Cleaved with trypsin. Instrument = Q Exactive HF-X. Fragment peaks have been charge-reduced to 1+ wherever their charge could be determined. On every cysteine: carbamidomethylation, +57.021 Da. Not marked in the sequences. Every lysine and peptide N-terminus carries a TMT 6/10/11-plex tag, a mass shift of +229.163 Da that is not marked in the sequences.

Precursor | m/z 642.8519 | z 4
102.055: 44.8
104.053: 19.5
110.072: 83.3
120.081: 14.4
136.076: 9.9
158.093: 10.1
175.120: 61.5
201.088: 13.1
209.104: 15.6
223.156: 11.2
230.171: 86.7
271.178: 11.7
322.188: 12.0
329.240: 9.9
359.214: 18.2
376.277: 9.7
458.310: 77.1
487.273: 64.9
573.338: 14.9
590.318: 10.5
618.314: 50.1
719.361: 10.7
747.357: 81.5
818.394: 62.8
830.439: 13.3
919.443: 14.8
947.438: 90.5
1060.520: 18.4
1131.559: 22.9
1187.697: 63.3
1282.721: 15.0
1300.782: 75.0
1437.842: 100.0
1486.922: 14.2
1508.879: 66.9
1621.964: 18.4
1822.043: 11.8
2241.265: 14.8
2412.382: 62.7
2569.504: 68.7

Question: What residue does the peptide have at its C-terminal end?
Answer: Arginine, R.

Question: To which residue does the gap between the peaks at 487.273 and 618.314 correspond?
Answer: The residue matching the gap of 131.041 is methionine (M), residue mass 131.040.

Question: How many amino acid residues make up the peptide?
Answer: Residue count: 18.

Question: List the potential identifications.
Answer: EQMEAEIAHLKQEN(deam)GILR (prob. 99%)

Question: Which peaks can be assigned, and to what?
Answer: 175.120 is y1, 458.310 is y4, 573.338 is y5, 830.439 is y7, 1187.697 is y8, 1300.782 is y9, 1437.842 is y10, 1508.879 is y11, 1621.964 is y12, 1822.043 is y14, 359.214 is b1, 487.273 is b2, 618.314 is b3, 747.357 is b4, 818.394 is b5, 947.438 is b6, 1060.520 is b7, 1131.559 is b8, 158.093 is y1-NH3, 271.178 is y2-NH3, 590.318 is a3, 719.361 is a4, 919.443 is a6, 201.088 is internal-EA, 209.104 is internal-AH, 322.188 is internal-IAH, 102.055 is immonium E, 104.053 is immonium M, 110.072 is immonium H, 230.171 is intact tag